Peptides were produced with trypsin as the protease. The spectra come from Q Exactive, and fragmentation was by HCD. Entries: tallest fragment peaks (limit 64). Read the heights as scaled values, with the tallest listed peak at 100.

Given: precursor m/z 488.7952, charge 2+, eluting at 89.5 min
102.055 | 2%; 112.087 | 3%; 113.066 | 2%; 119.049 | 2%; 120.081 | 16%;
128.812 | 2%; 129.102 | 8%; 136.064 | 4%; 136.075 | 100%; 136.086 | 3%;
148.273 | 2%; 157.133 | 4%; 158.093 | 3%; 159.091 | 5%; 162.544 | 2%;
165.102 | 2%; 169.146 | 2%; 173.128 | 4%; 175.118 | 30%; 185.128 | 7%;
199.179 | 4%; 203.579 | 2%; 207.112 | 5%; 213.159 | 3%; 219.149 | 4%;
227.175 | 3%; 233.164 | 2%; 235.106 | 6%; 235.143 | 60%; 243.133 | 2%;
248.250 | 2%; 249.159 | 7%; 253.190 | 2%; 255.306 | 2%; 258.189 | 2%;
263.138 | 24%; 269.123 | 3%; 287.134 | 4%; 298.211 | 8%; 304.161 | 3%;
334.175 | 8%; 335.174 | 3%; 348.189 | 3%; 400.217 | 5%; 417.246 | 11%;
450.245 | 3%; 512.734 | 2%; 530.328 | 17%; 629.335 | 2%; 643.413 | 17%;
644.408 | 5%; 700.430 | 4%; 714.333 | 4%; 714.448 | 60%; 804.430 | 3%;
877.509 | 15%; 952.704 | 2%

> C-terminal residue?
Arginine, written R.

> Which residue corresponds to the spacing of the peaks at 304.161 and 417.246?
gap=113.085; residue=leucine or isoleucine (L/I); residue mass=113.084

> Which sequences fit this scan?
1. VYALLLER - secure, 99%

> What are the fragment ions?
175.12 y1 +R; 304.16 y2 +E; 417.25 y3 +L; 530.33 y4 +L; 643.41 y5 +L; 714.45 y6 +A; 877.51 y7 +Y; 263.14 b2 +VY; 334.18 b3 +A; 158.09 y1-NH3; 287.13 y2-NH3; 400.22 y3-NH3; 235.14 a2; 157.13 int(AL-CO); 185.13 int(AL); 199.18 int(LL-CO); 207.11 int(YA-CO); 227.18 int(LL); 235.11 int(YA); 243.13 int(LE); 298.21 int(ALL); 348.19 int(YAL); 102.06 imm. E; 112.09 imm. R-NH3; 136.08 imm. Y

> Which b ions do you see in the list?
b2 and b3.